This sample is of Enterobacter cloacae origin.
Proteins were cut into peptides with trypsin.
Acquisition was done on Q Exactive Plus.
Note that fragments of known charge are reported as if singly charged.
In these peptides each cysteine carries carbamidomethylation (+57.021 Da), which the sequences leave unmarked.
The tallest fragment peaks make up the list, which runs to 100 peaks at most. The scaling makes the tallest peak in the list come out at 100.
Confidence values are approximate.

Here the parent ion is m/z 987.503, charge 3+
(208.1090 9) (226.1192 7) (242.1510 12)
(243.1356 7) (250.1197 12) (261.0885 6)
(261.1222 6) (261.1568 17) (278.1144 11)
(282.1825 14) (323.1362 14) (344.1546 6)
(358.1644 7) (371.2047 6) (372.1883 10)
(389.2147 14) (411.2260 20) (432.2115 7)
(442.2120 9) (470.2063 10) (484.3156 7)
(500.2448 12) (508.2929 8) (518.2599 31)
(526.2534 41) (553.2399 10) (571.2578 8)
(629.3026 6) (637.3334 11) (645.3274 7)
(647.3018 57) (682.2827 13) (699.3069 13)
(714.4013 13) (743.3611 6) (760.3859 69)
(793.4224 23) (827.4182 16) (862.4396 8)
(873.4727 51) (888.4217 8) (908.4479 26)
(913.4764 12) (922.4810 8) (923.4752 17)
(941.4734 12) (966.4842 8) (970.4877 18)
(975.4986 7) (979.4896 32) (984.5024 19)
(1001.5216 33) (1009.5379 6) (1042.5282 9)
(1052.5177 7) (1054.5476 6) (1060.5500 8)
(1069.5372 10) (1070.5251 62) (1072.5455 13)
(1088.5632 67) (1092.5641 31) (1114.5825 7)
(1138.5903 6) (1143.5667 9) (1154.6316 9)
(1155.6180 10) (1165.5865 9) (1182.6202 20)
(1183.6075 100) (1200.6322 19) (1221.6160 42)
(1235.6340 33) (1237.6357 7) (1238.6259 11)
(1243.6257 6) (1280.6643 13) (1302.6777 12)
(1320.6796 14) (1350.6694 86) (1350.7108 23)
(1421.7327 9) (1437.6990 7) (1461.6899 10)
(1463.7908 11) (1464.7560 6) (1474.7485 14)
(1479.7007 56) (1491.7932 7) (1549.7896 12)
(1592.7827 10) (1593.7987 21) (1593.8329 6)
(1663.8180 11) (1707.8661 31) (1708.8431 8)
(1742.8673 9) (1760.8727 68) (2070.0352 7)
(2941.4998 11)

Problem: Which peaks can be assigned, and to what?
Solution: 1183.6075 is b10-NH3, 1350.6694 is y11, 760.3859 is y6, 1760.8727 is y15, 1088.5632 is y9, 1070.5251 is b9-NH3, 647.3018 is y5, 1479.7007 is y12, 873.4727 is y7, 526.2534 is internal-PALED, 1001.5216 is y8, 1235.6340 is y10, 518.2599 is y4, 1707.8661 is b15-H2O, 1092.5641 is b19-NH3++, 1350.7108 is b12-H2O, 1182.6202 is b10-H2O, 411.2260 is internal-ELPA, 984.5024 is y8-NH3, 1200.6322 is b10, 261.1568 is y2, 827.4182 is b7-H2O, 389.2147 is y3, 323.1362 is b3-NH3, 282.1825 is internal-LPA, 699.3069 is b6-H2O, 1280.6643 is b11-NH3, 500.2448 is y4-H2O, 941.4734 is b8-NH3, 242.1510 is internal-QL, 1302.6777 is y22-NH3++, 1663.8180 is y14, 1463.7908 is b13-H2O, 372.1883 is y3-NH3, 1069.5372 is b9-H2O, 1461.6899 is y12-H2O, 470.2063 is b4-NH3, 1592.7827 is y13, 1742.8673 is y15-H2O, 208.1090 is b2-H2O, 1708.8431 is b15-NH3, 571.2578 is b5-NH3, 2070.0352 is b18-H2O, 358.1644 is internal-LED, 226.1192 is b2, 1237.6357 is y21++, 484.3156 is internal-KLEL, 243.1356 is internal-LE, 371.2047 is y3-H2O, 1593.8329 is b14-NH3, 743.3611 is y6-NH3

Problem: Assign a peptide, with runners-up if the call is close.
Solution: QPNFTEKLELPALEDFSQLLEEQNK (0.99)

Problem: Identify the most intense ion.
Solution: m/z 1183.6075 is assigned as b10-NH3, that is, the first 10 residues (QPNFTEKLEL), charge 1+ after loss of ammonia.

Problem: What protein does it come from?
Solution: Pyruvate dehydrogenase E1 component (aceE, A0A330GE00), residues 467 to 491 (other genes whose proteins hold it: 1).

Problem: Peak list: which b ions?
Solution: b2 and b10.